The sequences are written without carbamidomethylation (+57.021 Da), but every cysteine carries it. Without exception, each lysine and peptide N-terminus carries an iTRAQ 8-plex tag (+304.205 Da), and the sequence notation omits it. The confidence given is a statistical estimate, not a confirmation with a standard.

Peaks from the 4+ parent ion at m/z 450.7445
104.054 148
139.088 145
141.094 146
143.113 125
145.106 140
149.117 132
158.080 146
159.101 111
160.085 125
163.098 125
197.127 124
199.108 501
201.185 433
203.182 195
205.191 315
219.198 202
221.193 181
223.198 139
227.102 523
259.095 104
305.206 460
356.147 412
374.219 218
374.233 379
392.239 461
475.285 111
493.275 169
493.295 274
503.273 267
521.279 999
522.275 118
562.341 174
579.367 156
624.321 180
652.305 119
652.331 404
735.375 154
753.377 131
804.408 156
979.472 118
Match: SEMTPEELQK
Posterior probability: 0.99
Modifications: only the fixed ones | Mass error: -6.0 ppm | Share of listed intensity explained: 36% | From protein: Small nuclear ribonucleoprotein Sm D2 (SNRPD2, A0ABI8AJU5) | Residues: 9-18 | Taxon: Felis catus | Measured neutral mass: 1798.949 Da
Ion assignments: {"521.279": "b2", "392.239": "b1", "652.331": "b3", "493.295": "a2", "503.273": "b2-18", "624.321": "a3", "562.341": "y2-17", "579.367": "y2", "735.375": "b4-18", "104.054": "imm. M", "753.377": "b4", "979.472": "b6"}

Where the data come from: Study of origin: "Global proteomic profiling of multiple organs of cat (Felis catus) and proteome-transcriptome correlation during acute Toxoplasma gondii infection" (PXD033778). The sample derives from Felis catus. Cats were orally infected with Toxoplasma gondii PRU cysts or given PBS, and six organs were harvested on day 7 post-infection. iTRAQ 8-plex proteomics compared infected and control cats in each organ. Experimental condition: time: 7 days post-infection. For digestion, trypsin was used. These spectra were measured on TripleTOF 5600.